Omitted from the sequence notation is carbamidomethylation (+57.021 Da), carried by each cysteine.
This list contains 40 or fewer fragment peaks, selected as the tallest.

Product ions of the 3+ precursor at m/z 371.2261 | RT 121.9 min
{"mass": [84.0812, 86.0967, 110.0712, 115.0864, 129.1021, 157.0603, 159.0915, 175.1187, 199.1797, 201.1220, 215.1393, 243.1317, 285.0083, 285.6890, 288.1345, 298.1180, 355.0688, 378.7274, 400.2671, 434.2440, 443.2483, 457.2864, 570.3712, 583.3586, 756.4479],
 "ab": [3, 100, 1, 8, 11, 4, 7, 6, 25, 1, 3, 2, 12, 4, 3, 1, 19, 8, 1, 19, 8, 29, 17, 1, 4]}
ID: LIEWLGPKR
Assignment confidence: 0.99
Theoretical neutral mass: 1110.6550 Da | Explained intensity: 79% | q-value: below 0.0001 | Measured neutral mass: 1110.656 Da
Fragment assignments:
mz,ion
175.1187,y1
400.2671,y3
457.2864,y4
570.3712,y5
285.6890,y5^2+
756.4479,y6
378.7274,y6^2+
443.2483,y7^2+
434.2440,y7-H2O^2+
199.1797,a2
215.1393,IE-CO internal
243.1317,IE internal
84.0812,K-NH3 immonium
86.0967,L/I immonium
159.0915,W immonium

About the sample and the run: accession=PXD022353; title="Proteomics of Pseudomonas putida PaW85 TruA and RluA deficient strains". The sample was sourced from Pseudomonas putida KT2440. Sample conditions: strain: PaW85 (KT2440 isogenic); material: whole cells; genotype: wild type; medium: M9 glucose + casamino acids; time: mid-log phase. For digestion, trypsin was used. Instrument of acquisition: LTQ Orbitrap XL.